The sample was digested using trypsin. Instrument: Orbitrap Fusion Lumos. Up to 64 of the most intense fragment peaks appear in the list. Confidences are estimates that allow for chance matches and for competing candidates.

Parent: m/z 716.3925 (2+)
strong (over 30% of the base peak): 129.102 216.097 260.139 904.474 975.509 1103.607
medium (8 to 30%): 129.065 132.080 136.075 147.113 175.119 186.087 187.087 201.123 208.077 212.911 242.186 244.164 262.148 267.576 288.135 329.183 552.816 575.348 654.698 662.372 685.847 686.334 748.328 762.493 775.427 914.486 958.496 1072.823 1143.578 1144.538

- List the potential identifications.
  TNLKAEAETLVSR (high)

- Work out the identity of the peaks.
  175.119 is y1; 262.148 is y2; 575.348 is y5; 775.427 is y7; 904.474 is y8; 975.509 is y9; 1103.607 is y10; 216.097 is b2; 329.183 is b3; 958.496 is b9; 242.186 is internal LK

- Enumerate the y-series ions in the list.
  y1, y2, y5, y7, y8, y9 and y10.

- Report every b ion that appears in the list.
  b2, b3 and b9.

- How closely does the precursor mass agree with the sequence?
  The error is -1.7 ppm, given a calculated m/z of 716.3937.

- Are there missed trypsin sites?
  Yes: after K4 (1 in all).